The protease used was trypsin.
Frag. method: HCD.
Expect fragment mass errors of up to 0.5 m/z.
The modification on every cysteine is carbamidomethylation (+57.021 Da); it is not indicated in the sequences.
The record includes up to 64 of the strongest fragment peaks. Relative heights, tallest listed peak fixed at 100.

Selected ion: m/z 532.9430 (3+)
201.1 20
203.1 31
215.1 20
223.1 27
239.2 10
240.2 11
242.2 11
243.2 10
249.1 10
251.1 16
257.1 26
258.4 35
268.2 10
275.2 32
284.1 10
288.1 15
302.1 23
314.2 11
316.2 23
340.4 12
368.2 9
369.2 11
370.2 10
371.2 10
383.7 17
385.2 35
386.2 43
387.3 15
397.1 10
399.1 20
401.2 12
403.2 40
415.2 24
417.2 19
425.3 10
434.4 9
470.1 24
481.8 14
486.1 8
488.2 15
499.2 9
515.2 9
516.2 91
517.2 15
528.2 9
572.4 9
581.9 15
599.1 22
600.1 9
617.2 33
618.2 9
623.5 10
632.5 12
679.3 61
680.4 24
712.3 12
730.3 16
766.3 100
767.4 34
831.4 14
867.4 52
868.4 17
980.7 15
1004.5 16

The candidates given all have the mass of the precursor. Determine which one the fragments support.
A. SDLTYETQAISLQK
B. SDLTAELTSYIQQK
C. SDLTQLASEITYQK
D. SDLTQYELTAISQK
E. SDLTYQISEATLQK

Option: B; peptide: SDLTAELTSYIQQK. Per candidate, the matched b and y ions number 4 for A, 18 for B, 7 for C, 4 for D and 4 for E.

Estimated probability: 99%
Fragment ions:
* 766.3 = y6
* 516.2 = y4
* 679.3 = y5
* 867.4 = y7
* 386.2 = y3-NH3
* 403.2 = y3
* 385.2 = y3-H2O
* 767.4 = y6 M+1
* 617.2 = b6
* 275.2 = y2
* 203.1 = b2
* 257.1 = y2-H2O
* 680.4 = y5 M+1
* 470.1 = b5-H2O
* 316.2 = b3
* 399.1 = b4-H2O
* 417.2 = b4
* 868.4 = y7 M+1
* 383.7 = y6 2+
* 730.3 = b7
* 288.1 = a3
* 488.2 = b5
* 517.2 = y4 M+1
* 387.3 = y3-NH3 M+1
* 831.4 = b8
* 712.3 = b7-H2O
* 434.4 = y7 2+
* 618.2 = b6 M+1